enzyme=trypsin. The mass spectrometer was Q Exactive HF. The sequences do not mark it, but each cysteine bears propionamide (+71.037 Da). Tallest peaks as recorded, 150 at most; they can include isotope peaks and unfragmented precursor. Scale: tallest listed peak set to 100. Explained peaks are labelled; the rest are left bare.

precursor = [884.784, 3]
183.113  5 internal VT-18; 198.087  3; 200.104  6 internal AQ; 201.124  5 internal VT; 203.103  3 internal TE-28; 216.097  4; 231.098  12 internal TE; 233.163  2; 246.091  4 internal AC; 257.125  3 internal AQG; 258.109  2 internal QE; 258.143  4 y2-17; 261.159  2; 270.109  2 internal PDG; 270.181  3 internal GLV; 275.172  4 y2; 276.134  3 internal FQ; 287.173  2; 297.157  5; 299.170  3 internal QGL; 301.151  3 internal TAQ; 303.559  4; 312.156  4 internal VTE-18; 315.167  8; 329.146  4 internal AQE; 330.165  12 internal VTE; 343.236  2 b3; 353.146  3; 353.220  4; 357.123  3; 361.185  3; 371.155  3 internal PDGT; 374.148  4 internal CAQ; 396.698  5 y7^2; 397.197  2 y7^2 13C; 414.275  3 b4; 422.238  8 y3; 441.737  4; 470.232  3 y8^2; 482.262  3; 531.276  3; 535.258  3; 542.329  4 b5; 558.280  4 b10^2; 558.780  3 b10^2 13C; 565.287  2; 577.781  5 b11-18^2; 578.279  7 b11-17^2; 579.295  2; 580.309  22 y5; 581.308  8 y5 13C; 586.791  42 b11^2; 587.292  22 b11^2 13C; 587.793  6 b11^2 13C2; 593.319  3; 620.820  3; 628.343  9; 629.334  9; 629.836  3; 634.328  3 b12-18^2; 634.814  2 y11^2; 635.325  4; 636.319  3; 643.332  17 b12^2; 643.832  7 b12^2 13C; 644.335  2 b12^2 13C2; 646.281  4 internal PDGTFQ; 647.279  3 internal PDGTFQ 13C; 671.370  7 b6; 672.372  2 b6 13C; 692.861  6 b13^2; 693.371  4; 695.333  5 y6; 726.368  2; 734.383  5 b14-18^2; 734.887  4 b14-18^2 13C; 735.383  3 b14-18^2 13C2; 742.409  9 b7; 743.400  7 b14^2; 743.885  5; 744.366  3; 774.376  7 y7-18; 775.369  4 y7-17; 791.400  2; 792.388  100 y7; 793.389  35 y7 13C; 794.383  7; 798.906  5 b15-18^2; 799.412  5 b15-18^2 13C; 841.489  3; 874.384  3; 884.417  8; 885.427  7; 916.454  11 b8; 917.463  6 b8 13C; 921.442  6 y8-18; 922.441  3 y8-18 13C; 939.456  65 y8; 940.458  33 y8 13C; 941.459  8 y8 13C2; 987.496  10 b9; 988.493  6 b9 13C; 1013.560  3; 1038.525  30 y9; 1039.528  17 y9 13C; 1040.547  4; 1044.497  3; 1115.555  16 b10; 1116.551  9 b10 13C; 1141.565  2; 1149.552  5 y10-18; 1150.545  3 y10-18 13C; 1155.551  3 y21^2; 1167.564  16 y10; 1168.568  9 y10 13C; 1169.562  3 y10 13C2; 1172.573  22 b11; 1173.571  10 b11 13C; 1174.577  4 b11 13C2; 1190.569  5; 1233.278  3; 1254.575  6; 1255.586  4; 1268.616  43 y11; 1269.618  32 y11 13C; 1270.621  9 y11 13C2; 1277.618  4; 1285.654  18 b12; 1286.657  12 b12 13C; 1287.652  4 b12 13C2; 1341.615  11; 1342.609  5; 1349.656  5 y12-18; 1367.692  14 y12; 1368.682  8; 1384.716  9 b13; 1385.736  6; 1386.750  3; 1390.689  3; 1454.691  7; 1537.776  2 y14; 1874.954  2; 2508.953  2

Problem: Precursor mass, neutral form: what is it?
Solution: By the relation M = (m/z − 1.00728) × 3, M is 2651.330 Da.

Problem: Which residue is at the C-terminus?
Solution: K (lysine).

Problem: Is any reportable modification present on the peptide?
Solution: No, none.

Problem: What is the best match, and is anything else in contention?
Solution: KLTAQEACAQGLVTEVFPDGTFQK - 99%

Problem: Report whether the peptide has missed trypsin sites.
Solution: Total missed: 1 (after K1).

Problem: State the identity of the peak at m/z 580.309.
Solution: m/z 580.309: y5, the last 5 residues (GTFQK), charge 1+.

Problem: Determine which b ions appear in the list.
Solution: b3, b4, b5, b6, b7, b8, b9, b10, b11, b12, b13 and b14.